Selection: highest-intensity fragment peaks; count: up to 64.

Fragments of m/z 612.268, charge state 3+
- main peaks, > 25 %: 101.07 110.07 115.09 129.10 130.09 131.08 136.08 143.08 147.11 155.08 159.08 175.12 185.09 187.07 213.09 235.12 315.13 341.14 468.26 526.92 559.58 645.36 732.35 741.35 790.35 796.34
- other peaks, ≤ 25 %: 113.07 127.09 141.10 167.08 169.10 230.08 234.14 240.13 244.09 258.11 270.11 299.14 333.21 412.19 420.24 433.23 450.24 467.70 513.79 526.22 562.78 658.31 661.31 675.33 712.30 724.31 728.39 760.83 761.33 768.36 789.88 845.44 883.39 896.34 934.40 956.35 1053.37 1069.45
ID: AADGPPAADGEDGQDPHSK
Confidence: 99%
Molecular formula: C74H111N23O32
Calculated mass: 1833.7765 Da
Share of listed intensity explained: 44%
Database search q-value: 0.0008
Source protein: Thioredoxin domain-containing protein 5 (TXNDC5, Q8NBS9)
Location: 45-63
Taxon: Homo sapiens
Measured neutral mass: 1833.782 Da
Peptide ends: one end was not made by the enzyme
Matched peaks:
147.11,y1
234.14,y2
468.26,y4
768.36,y7
883.39,y8
1069.45,y10
712.30,y14++
760.83,y15++
143.08,b2
258.11,b3
315.13,b4
412.19,b5
129.10,y1-H2O
130.09,y1-NH3
450.24,y4-H2O
526.22,y10-H2O++
934.40,b11-H2O
115.09,a2
240.13,internal-PAA
244.09,internal-ADG
270.11,internal-DGP
341.14,internal-QDP
101.07,imm. Q
110.07,imm. H
761.33,y15++ 13C

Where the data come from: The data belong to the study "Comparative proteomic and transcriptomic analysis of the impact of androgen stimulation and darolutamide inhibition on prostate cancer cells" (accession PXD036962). The sample was obtained from Homo sapiens. Conditions of this sample: strain: VCaP; material: prostate cancer cell line. Protein digestion was performed with trypsin. The spectra come from Q Exactive Plus, and fragmentation was by HCD.